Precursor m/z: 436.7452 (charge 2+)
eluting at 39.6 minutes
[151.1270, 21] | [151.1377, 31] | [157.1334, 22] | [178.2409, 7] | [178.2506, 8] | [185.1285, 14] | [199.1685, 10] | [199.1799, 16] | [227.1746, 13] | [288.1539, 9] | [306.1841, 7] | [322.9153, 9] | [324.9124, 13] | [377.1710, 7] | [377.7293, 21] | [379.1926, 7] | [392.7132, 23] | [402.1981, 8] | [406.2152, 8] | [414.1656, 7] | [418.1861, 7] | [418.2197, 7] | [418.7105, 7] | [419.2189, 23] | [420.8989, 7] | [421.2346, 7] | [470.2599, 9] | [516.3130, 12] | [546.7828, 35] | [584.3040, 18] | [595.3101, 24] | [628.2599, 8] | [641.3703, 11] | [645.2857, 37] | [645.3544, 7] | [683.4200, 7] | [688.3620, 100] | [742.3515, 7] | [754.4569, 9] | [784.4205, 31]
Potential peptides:
#1 ALGDIREV 90%
Modifications: none
Mass error: -0.6 ppm
Matched intensity: 33%
Backbone bonds with an ion: 3 of 7
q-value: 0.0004
Order not shown by the fragments: A1-L2, G3-D4, R6-V8
Peak identities: {"157.13": "a2", "185.13": "b2", "392.71": "y7-NH3 2+", "470.26": "b5", "516.31": "y4", "688.36": "y6", "784.42": "y7-NH3"}

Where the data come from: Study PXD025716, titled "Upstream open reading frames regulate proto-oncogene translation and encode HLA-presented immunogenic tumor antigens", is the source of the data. Taxonomy: Homo sapiens. Recorded for this sample: material: CD34-enriched hematopoietic progenitor cells from mobilized blood; clinical group: benign (no hematological malignancy); extract: HLA class I peptides (W6/32 immunoaffinity); method: nano-LC-MS/MS, Orbitrap Fusion Lumos, CID, positive. Protease: none. For these spectra the fragmentation method was CID.